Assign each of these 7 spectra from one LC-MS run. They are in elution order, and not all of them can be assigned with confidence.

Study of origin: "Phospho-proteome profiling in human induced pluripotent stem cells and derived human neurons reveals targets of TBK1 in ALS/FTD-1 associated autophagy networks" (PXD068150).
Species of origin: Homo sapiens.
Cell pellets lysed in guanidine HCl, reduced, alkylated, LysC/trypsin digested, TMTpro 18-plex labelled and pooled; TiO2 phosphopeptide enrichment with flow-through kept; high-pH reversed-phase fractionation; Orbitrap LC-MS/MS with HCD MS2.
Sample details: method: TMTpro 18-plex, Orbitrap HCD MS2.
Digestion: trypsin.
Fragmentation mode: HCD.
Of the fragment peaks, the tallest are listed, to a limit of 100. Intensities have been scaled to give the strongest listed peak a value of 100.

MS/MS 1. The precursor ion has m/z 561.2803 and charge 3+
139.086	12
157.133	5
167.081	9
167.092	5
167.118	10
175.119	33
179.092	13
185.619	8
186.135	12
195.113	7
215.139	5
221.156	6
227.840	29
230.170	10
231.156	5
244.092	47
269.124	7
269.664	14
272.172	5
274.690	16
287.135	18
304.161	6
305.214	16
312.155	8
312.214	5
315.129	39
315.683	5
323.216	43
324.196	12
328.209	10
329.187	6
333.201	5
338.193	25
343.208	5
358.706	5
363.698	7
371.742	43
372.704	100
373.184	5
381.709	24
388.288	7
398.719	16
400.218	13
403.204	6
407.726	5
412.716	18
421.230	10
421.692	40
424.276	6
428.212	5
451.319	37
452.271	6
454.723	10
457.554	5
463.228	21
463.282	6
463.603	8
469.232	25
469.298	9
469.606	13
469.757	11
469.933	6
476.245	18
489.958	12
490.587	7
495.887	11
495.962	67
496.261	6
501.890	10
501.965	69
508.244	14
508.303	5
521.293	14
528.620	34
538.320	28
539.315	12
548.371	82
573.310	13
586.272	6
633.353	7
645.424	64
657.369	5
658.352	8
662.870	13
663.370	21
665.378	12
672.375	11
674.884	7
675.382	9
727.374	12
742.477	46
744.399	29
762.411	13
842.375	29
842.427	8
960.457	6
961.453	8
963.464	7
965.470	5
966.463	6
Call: unassigned

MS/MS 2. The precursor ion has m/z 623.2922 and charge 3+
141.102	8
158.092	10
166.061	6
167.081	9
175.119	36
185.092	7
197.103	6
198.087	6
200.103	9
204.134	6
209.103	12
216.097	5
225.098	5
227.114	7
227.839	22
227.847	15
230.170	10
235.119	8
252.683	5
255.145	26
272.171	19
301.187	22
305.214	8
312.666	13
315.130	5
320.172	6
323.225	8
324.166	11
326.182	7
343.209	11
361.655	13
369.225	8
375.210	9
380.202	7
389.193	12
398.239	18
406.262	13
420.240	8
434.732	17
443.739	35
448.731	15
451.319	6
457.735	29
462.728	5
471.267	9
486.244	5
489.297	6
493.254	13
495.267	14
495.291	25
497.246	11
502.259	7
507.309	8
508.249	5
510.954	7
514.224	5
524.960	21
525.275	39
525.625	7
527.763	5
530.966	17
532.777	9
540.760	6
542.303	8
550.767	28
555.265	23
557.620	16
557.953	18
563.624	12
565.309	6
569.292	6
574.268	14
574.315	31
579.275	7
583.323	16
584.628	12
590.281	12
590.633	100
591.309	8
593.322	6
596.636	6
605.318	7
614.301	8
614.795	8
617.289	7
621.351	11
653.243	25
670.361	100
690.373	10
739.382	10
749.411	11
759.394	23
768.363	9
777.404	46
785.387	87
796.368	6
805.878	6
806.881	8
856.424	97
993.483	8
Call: (+304.21)-TTNS(+79.97)SHAN(+0.98)GAAQAPR
Assignment confidence: strong, 90%
Explained intensity: 53%
Ions assigned:
- 158.092: y1-NH3
- 175.119: y1
- 197.103: int SH-CO
- 198.087: int TN-H2O
- 200.103: int AQ
- 209.103: int HA
- 216.097: int TN
- 225.098: int SH
- 255.145: y2-NH3
- 272.171: y2
- 305.214: cleaved tag
- 315.130: int AN(+0.98)GA
- 326.182: y3-NH3
- 343.209: y3
- 406.262: b1
- 457.735: b6-H3PO4^2
- 471.267: y4
- 489.297: b2-H2O
- 493.254: b7-H3PO4^2
- 497.246: y10^2
- 507.309: b2
- 525.275: y5-NH3
- 540.760: y11^2
- 542.303: y5
- 550.767: b8-H3PO4^2
- 579.275: b9-H3PO4^2
- 590.633: p-H3PO4^3
- 614.795: b10-H3PO4^2
- 617.289: p-H2O^3
- 621.351: b3
- 670.361: y7
- 690.373: b4-H3PO4
- 768.363: y8-NH3
- 777.404: b5-H3PO4
- 785.387: y8
- 856.424: y9
- 993.483: y10

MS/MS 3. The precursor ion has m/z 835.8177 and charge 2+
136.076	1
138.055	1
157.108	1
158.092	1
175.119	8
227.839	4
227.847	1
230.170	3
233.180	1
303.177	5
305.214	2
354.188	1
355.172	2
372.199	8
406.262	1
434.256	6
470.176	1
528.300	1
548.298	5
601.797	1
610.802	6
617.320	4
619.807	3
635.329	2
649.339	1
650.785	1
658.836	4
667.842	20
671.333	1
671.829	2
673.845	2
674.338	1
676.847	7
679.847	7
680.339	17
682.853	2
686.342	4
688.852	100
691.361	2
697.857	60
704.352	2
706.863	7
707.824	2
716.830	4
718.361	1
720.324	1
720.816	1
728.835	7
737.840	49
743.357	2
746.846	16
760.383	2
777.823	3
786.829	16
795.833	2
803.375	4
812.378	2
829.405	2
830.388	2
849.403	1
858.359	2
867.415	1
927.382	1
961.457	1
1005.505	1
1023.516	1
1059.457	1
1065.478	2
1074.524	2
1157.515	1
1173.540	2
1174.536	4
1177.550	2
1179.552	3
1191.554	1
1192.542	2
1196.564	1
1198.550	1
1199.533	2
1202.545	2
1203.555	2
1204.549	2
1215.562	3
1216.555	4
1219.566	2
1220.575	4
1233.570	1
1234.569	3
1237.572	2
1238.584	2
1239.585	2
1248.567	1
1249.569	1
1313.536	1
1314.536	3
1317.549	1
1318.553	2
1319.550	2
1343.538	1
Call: (+304.21)-ENS(+79.97)S(+79.97)YRS(+79.97)QR
Assignment confidence: weak, 60%
Could also be: (+304.21)-ENS(+79.97)SY(+79.97)RS(+79.97)QR - very weak, 15%; (+304.21)-ENSS(+79.97)Y(+79.97)RS(+79.97)QR - very weak, 10%
Too few site-determining ions to place the modification firmly.
Ions assigned for the leading candidate:
- 136.076: imm(Y)
- 157.108: y1-H2O
- 158.092: y1-NH3
- 175.119: y1
- 303.177: y2
- 305.214: cleaved tag
- 372.199: y3-H3PO4
- 406.262: a1
- 434.256: b1
- 470.176: y3
- 528.300: y4-H3PO4
- 548.298: b2
- 617.320: b3-H3PO4
- 691.361: y5-H3PO4
- 786.829: p-H3PO4^2
- 858.359: y6-H3PO4

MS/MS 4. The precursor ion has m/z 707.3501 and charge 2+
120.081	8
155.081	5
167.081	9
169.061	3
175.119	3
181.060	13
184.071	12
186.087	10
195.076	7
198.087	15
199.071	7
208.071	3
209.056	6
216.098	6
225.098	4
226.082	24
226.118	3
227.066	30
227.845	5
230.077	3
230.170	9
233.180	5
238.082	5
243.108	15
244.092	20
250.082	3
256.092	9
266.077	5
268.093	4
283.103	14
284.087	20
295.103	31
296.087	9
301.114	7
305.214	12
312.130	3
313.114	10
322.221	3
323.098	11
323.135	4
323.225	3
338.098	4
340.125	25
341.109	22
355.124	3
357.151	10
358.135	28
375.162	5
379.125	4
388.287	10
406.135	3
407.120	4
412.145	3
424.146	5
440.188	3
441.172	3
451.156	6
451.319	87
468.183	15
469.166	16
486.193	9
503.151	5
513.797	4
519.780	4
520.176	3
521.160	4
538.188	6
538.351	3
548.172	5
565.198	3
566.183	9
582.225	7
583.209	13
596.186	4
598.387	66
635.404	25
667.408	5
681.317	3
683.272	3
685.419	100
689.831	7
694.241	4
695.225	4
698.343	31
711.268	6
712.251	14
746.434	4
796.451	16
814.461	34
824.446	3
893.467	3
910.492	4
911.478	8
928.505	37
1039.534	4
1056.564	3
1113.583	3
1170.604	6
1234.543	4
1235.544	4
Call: QDGGQNESFK(+304.21)
Assignment confidence: very strong, 99%
Explained intensity: 66%
Ions assigned:
- 120.081: imm(F)
- 186.087: int GQ
- 216.098: a2
- 226.082: b2-H2O
- 227.066: b2-NH3
- 230.077: int DGG
- 243.108: int QN
- 244.092: b2
- 283.103: b3-H2O
- 284.087: b3-NH3
- 301.114: b3
- 305.214: cleaved tag
- 340.125: b4-H2O
- 341.109: b4-NH3
- 357.151: int GGQN
- 358.135: b4
- 451.319: y1
- 468.183: b5-H2O
- 469.166: b5-NH3
- 486.193: b5
- 519.780: y6-H2O^2
- 582.225: b6-H2O
- 583.209: b6-NH3
- 598.387: y2
- 667.408: y3-H2O
- 685.419: y3
- 698.343: p-H2O^2
- 711.268: b7-H2O
- 712.251: b7-NH3
- 796.451: y4-H2O
- 814.461: y4
- 910.492: y5-H2O
- 911.478: y5-NH3
- 928.505: y5
- 1039.534: y6-NH3
- 1056.564: y6
- 1113.583: y7
- 1170.604: y8

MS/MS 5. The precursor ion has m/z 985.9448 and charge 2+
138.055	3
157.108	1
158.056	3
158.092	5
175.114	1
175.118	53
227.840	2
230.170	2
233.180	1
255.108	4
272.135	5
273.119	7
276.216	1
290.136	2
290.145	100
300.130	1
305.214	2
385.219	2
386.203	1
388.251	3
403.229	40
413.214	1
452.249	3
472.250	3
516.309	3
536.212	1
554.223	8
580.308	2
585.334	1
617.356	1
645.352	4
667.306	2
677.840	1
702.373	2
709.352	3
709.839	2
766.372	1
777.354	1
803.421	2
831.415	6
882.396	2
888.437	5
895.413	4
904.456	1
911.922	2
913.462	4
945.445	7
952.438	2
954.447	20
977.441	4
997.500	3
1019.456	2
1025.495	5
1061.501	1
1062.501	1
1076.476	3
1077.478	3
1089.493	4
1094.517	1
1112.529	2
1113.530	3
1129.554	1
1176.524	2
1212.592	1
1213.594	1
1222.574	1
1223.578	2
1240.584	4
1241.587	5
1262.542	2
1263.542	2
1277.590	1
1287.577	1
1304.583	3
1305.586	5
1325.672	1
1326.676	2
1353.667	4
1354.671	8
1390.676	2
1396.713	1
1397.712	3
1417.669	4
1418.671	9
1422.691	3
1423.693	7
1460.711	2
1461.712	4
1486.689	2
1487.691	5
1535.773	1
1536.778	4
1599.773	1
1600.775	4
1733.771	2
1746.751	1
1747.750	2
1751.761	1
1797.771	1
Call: (+304.21)-M(+15.99)QEGEGHSQLC(+47.98)LDR
Assignment confidence: strong, 90%
Explained intensity: 67%
Ions assigned:
- 157.108: y1-H2O
- 158.092: y1-NH3
- 175.118: y1
- 272.135: y2-H2O
- 273.119: y2-NH3
- 290.145: y2
- 305.214: cleaved tag
- 385.219: y3-H2O
- 386.203: y3-NH3
- 403.229: y3
- 452.249: b1
- 516.309: b2-CH4SO
- 536.212: y4-H2O
- 554.223: y4
- 580.308: b2
- 645.352: b3-CH4SO
- 667.306: y5
- 702.373: b4-CH4SO
- 709.352: b3
- 766.372: b4
- 777.354: y6-H2O
- 831.415: b5-CH4SO
- 882.396: y7
- 888.437: b6-CH4SO
- 895.413: b5
- 952.438: b6
- 977.441: p-NH3^2
- 1019.456: y8
- 1025.495: b7-CH4SO
- 1061.501: a7
- 1062.501: a7+i
- 1076.476: y9
- 1077.478: y9+i
- 1089.493: b7
- 1112.529: b8-CH4SO
- 1113.530: b8-CH4SO+i
- 1176.524: b8
- 1240.584: b9-CH4SO
- 1241.587: b9-CH4SO+i
- 1262.542: y11
- 1263.542: y11+i
- 1304.583: b9
- 1353.667: b10-CH4SO
- 1417.669: b10

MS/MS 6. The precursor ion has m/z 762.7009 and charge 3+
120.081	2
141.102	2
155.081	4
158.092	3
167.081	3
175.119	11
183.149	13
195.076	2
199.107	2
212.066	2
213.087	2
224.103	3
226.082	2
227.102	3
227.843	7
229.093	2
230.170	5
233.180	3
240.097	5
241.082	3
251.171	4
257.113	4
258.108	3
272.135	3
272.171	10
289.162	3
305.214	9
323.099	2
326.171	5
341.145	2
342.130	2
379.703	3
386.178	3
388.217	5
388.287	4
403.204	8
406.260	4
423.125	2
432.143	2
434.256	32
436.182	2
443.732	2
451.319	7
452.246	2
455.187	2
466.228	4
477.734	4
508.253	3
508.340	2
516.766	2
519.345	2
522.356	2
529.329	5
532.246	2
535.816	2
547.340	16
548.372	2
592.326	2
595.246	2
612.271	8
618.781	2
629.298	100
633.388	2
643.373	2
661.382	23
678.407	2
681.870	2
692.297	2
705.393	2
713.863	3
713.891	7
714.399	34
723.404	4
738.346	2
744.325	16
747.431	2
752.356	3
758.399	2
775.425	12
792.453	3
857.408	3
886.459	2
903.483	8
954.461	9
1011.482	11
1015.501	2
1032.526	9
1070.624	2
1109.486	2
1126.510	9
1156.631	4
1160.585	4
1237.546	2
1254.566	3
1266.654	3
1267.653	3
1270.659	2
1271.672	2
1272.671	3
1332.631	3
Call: (+304.21)-ELNNQEQN(+0.98)GPIDPENNR
Assignment confidence: very strong, 99%
Explained intensity: 65%
Ions assigned:
- 155.081: int GP
- 158.092: y1-NH3
- 175.119: y1
- 199.107: int PE-CO
- 213.087: int DP
- 227.102: int PE
- 229.093: int NN
- 240.097: int QE-H2O
- 258.108: int QE
- 272.135: y2-NH3
- 289.162: y2
- 305.214: cleaved tag
- 326.171: int PID
- 341.145: int PEN
- 342.130: int DPE
- 386.178: y3-NH3
- 403.204: y3
- 406.260: a1
- 434.256: b1
- 455.187: int PENN
- 477.734: y8^2
- 519.345: a2
- 529.329: b2-H2O
- 532.246: y4
- 547.340: b2
- 612.271: y5-NH3
- 618.781: y11-H2O^2
- 629.298: y5
- 633.388: a3
- 643.373: b3-H2O
- 661.382: b3
- 744.325: y6
- 747.431: a4
- 758.399: b4-NH3
- 775.425: b4
- 857.408: y7
- 886.459: b5-NH3
- 903.483: b5
- 954.461: y8
- 1011.482: y9
- 1015.501: b6-NH3
- 1032.526: b6
- 1109.486: y10-NH3
- 1126.510: y10
- 1160.585: b7
- 1237.546: y11-NH3
- 1254.566: y11
- 1332.631: b9

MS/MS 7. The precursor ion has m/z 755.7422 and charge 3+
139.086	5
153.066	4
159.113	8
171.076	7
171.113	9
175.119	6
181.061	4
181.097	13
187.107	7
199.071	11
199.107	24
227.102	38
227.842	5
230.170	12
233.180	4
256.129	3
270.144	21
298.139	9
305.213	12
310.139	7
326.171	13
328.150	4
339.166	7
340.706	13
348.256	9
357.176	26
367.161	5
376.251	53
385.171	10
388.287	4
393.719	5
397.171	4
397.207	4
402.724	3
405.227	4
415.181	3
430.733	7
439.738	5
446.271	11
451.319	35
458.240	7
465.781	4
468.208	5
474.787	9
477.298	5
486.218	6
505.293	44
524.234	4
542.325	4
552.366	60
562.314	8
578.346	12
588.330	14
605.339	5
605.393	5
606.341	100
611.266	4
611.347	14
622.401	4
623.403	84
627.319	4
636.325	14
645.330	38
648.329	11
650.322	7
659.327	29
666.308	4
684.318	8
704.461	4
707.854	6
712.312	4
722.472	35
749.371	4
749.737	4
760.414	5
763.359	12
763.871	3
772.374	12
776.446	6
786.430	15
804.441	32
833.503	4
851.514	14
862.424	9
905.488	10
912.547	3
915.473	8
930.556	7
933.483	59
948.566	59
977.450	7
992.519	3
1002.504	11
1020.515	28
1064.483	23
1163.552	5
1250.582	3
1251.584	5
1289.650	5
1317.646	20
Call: (+304.21)-AETPTESVS(-18.01)EPEVATK(+304.21)
Assignment confidence: strong, 85%
Explained intensity: 69%
Ions assigned:
- 159.113: int SV-CO
- 171.076: int S(-18.01)E-CO
- 171.113: int VA
- 181.061: int S(-18.01)E-H2O
- 181.097: int TP-H2O
- 187.107: int SV
- 199.071: int S(-18.01)E
- 199.107: int TP
- 227.102: int EP
- 256.129: int SVS(-18.01)
- 298.139: int VS(-18.01)E
- 305.213: cleaved tag
- 310.139: int ETP-H2O
- 326.171: int PEV
- 328.150: int ETP
- 348.256: a1
- 376.251: b1
- 385.171: int ESVS(-18.01)
- 397.207: int PEVA
- 415.181: int PTES
- 451.319: y1
- 465.781: y6-H2O^2
- 474.787: y6^2
- 477.298: a2
- 505.293: b2
- 552.366: y2
- 578.346: a3
- 588.330: b3-H2O
- 605.393: y3-H2O
- 606.341: b3
- 623.403: y3
- 704.461: y4-H2O
- 722.472: y4
- 749.737: p-H2O^3
- 776.446: a5
- 786.430: b5-H2O
- 804.441: b5
- 833.503: y5-H2O
- 851.514: y5
- 905.488: a6
- 915.473: b6-H2O
- 930.556: y6-H2O
- 933.483: b6
- 948.566: y6
- 992.519: a7
- 1002.504: b7-H2O
- 1020.515: b7
- 1289.650: a10
- 1317.646: b10